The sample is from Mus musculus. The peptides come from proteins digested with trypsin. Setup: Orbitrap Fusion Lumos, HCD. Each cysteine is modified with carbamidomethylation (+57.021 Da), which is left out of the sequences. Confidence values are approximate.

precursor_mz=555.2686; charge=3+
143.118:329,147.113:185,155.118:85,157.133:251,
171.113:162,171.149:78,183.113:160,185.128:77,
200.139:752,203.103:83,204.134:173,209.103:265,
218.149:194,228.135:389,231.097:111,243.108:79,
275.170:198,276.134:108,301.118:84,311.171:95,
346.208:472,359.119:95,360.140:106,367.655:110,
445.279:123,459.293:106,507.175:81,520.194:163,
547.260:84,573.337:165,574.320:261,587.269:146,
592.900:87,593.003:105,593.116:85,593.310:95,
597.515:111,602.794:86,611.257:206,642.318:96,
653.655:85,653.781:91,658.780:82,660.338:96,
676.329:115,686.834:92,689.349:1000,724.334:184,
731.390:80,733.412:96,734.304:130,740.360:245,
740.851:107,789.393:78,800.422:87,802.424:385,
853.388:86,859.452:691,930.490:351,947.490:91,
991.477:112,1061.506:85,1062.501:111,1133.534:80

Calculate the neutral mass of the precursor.
The expression (m/z − 1.00728) × 3 evaluates to 1662.784 Da.

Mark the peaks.
147.113 (y1 +K), 218.149 (y2 +A), 445.279 (y4 +NI), 574.320 (y5 +E), 689.349 (y6 +D), 802.424 (y7 +L), 859.452 (y8 +G), 930.490 (y9 +A), 228.135 (b2 +NL), 587.269 (b5 +TEE), 734.304 (b6 +M[+15.9949]), 311.171 (b3-H2O), 200.139 (a2), 143.118 (internal GL-CO), 157.133 (internal IA-CO), 171.113 (internal GL), 185.128 (internal IA), 203.103 (internal TE-CO), 231.097 (internal TE), 359.119 (internal DEN), 360.140 (internal TEE), 507.175 (internal TEEM[+15.9949])

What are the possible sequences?
NLTEEM[+15.9949]AGLDENIAK, probability 99%

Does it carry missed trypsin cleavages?
Missed cleavages: none.